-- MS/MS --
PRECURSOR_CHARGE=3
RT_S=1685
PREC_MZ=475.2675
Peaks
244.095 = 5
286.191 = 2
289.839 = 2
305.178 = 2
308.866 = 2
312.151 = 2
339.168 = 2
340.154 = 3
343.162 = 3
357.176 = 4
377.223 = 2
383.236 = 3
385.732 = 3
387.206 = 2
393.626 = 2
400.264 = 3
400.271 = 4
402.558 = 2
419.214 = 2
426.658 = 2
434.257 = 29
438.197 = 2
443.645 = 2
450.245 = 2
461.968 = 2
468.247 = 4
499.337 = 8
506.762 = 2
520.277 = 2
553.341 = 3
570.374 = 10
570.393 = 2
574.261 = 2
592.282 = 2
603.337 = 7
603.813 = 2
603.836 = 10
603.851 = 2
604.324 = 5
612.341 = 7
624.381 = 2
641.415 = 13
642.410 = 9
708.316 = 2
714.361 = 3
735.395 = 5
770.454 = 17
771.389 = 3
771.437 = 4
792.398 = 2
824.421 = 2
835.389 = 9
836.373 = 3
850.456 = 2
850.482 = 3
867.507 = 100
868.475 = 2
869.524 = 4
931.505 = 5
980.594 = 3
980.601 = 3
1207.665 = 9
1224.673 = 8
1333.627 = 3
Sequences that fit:
#1 TVQDIPEAAVKPR	99%
Modifications: none | Calculated monoisotopic mass: 1422.7831 Da | Precursor mass error: -1.7 ppm | Intensity explained: 63% | Cleavages seen: 8 of 12 | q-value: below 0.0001 | Protein match: Gliding motility lipoprotein GldK (gldK, A0A3M7L8S6) | Location: 455-467 | Protein's organism: Chryseobacterium nematophagum | Precursor neutral mass: 1422.781 Da | Order not fixed by the main ion series: T1-V2, Q3-D4, K11-R13
Ion assignments:
ion	m/z
y(3)+	400.264
y(4)+	499.337
y(5)+	570.374
y(6)+	641.415
y(7)+	770.454
y(7)++	385.732
y(8)+	867.507
y(8)++	434.257
y(9)+	980.594
y(11)++	612.341
y(5)-NH3+	553.341
y(6)-NH3+	624.381
y(8)-NH3+	850.482
y(11)-H2O++	603.337
y(11)-NH3++	603.836
internal QD	244.095
internal VQD	343.162
internal QDI	357.176
internal PEAAV	468.247

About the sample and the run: The biological source of the sample is Chryseobacterium nematophagum. Sample conditions: material: culture supernatant (secreted proteins); genotype: wild type; time: overnight culture; extract: TCA precipitation. The peptides come from proteins digested with trypsin. Acquisition instrument: timsTOF HT.